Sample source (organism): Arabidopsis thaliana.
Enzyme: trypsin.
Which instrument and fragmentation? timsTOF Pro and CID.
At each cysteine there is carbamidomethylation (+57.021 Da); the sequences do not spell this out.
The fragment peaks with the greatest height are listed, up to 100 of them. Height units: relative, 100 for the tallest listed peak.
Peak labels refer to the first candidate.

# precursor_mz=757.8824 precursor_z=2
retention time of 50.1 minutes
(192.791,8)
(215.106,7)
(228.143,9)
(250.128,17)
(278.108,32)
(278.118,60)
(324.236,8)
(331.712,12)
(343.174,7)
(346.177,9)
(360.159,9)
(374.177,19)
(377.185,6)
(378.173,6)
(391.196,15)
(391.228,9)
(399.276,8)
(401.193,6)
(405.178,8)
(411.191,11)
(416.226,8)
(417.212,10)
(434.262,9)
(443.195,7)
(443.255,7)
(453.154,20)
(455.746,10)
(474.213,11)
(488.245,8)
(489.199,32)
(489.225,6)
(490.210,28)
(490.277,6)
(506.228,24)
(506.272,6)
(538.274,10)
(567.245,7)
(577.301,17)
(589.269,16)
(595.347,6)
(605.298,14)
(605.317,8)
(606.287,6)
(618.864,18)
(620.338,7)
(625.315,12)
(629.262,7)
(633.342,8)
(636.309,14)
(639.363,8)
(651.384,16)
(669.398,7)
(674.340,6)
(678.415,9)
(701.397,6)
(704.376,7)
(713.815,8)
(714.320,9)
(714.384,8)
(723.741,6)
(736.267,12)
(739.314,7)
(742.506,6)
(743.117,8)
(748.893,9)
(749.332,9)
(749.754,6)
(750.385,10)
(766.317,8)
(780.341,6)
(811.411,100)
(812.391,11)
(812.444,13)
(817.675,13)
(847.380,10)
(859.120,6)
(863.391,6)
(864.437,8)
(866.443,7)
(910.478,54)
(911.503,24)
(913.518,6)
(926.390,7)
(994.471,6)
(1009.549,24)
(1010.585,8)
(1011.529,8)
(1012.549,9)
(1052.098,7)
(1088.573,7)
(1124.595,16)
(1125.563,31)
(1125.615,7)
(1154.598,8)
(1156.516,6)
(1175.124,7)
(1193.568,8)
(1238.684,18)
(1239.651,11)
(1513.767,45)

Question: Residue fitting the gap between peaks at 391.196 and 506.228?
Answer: For a gap of 115.032, the match is aspartate (D), with residue mass 115.027.

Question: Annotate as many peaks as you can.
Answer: y5 at 651.384, y6 at 811.411, y7 at 910.478, y7++ at 455.746, y8 at 1009.549, y9 at 1124.595, b2 at 278.118, b3 at 391.196, b4 at 506.228, b5 at 605.298, b6 at 704.376, b9 at 1156.516, b3-NH3 at 374.177, b4-NH3 at 489.199, b7-NH3 at 847.380, a5 at 577.301, parent-H2O++ at 748.893

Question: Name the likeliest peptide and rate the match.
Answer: YNIDVVCEYIVK (prob. 0.99)

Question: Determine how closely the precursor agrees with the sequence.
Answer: m/z calculated: 757.8816. Resulting error: +1.0 ppm.

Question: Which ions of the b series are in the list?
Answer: b2, b3, b4, b5, b6 and b9.

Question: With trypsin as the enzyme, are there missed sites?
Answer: Zero.